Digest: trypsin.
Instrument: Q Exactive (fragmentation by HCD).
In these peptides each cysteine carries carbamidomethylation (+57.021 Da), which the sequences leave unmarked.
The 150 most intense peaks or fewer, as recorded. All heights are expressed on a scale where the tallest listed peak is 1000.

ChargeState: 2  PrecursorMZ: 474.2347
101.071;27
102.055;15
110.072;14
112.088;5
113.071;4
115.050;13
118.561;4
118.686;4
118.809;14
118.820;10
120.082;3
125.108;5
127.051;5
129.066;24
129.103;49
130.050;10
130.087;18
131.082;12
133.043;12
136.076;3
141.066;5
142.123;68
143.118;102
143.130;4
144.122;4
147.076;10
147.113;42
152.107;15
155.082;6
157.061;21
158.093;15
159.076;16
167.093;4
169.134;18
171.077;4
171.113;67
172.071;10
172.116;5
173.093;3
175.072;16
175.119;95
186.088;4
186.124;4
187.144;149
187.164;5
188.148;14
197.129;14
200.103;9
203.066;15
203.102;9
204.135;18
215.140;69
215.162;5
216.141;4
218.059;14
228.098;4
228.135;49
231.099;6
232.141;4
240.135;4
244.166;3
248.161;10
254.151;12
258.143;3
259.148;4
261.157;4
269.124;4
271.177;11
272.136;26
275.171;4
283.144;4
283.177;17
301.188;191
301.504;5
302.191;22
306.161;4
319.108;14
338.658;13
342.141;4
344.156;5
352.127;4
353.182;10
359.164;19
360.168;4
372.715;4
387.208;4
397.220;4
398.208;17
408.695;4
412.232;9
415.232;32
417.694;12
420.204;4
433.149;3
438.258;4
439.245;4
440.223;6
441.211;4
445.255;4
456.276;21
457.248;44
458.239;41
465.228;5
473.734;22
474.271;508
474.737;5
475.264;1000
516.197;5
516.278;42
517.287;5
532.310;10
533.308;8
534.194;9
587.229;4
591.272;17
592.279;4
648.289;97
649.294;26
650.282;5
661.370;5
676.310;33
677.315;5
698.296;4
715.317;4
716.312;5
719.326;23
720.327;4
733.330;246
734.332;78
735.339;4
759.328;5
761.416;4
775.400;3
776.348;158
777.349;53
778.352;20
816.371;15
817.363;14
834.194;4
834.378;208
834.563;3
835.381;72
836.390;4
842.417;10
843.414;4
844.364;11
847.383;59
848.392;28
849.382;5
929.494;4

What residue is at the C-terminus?
The residue is lysine (K).

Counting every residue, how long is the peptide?
9 amino acid residues.

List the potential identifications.
ITGCTNPGK
Estimated probability: 0.99

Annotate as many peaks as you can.
129.103	y1-H2O
130.087	y1-NH3
131.082	internal TG-CO
133.043	imm(C(cam))
141.066	internal TG-H2O
147.113	y1
155.082	internal PG
159.076	internal TG
186.124	y2-H2O
187.144	a2
188.148	a2 13C
197.129	b2-H2O
204.135	y2
215.140	b2
216.141	b2 13C
218.059	internal GC
244.166	a3
254.151	b3-H2O
269.124	internal NPG
283.177	y3-H2O
301.188	y3
302.191	y3 13C
319.108	internal TGC
338.658	y6++
397.220	y4-H2O
398.208	y4-NH3
415.232	y4
417.694	y8++
433.149	internal GCTN
465.228	precursor-H2O++
516.278	y5
517.287	y5 13C
676.310	y6
677.315	y6 13C
715.317	y7-H2O
733.330	y7
734.332	y7 13C
735.339	y7 13C2
816.371	y8-H2O
834.378	y8
835.381	y8 13C
836.390	y8 13C2

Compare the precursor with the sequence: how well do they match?
The theoretical m/z is 474.2344, which gives an error of +0.7 ppm.

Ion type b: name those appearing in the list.
b2.

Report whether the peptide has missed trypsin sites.
No missed sites.